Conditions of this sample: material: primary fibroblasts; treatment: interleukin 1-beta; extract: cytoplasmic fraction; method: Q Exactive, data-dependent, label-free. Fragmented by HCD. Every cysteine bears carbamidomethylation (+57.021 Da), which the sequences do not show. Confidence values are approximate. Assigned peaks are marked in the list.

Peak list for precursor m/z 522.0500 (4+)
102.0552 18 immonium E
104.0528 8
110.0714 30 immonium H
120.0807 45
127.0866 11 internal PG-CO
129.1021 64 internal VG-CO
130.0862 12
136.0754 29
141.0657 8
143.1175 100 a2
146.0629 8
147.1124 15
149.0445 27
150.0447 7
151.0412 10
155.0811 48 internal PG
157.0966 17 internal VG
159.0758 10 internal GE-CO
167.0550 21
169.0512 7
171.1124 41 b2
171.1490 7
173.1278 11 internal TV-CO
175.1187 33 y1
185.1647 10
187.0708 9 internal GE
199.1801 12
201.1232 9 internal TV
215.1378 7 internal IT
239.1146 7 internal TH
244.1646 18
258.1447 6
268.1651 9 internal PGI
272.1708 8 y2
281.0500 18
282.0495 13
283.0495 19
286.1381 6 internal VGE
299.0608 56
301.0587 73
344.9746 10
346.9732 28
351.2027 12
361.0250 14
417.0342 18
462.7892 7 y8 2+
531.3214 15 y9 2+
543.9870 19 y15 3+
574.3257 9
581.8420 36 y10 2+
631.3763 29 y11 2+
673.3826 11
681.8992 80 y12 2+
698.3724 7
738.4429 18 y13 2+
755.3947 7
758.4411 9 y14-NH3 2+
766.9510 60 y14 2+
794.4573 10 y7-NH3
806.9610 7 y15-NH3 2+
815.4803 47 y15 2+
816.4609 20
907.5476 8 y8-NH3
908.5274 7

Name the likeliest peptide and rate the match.
AVVGEPGITVTHLAVNRVPR - highly likely, 90%

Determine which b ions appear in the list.
b2.

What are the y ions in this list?
y1, y2, y8, y9, y10, y11, y12, y13, y14 and y15.

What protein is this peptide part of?
Transketolase (TKT, P29401), residues 575 to 594.

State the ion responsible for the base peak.
The peak at m/z 143.1175 comes from a2, that is, the first 2 residues (AV), charge 1+, minus CO.